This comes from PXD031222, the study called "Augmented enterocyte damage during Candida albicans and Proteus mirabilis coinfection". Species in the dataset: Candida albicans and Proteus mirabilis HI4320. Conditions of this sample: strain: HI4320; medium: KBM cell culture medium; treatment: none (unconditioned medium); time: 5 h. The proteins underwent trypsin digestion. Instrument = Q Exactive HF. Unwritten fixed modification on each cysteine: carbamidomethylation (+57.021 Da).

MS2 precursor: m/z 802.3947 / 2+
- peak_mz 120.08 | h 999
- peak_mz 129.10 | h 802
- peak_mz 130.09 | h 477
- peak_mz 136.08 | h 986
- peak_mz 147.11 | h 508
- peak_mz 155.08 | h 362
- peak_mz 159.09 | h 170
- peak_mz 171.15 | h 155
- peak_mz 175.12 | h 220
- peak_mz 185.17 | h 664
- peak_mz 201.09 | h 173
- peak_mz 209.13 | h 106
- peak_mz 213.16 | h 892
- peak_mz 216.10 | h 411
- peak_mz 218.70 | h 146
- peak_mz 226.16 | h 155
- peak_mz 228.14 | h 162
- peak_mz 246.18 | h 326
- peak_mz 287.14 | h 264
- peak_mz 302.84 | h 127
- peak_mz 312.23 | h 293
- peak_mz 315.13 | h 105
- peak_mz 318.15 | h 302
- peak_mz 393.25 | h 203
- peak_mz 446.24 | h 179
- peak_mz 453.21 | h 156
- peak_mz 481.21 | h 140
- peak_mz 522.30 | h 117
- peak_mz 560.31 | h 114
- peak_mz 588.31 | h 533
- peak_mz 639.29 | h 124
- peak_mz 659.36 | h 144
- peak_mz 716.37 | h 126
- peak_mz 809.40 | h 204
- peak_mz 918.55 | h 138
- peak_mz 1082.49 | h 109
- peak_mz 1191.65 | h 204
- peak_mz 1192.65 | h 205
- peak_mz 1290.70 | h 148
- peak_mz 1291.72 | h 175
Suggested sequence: KPGYYWSEAEFVK
ID confidence: very strong, 99%
Elemental formula: C78H106N16O21; Calculated mass: 1602.7718 Da; Error: +1.9 ppm; Matched intensity: 49%; Bonds covered: 7 of 12; Order not shown by the fragments: K1-P2, G3-Y4, Y5-W6, S7-A9
Peak annotations: 147.11 (y_1); 246.18 (y_2); 393.25 (y_3); 522.30 (y_4); 809.40 (y_7); 226.16 (b_2); 446.24 (b_4); 1082.49 (b_9); 129.10 (y_1-18); 130.09 (y_1-17); 209.13 (b_2-17); 318.15 (PGY internal); 481.21 (PGYY internal); 120.08 (imm F); 136.08 (imm Y); 159.09 (imm W)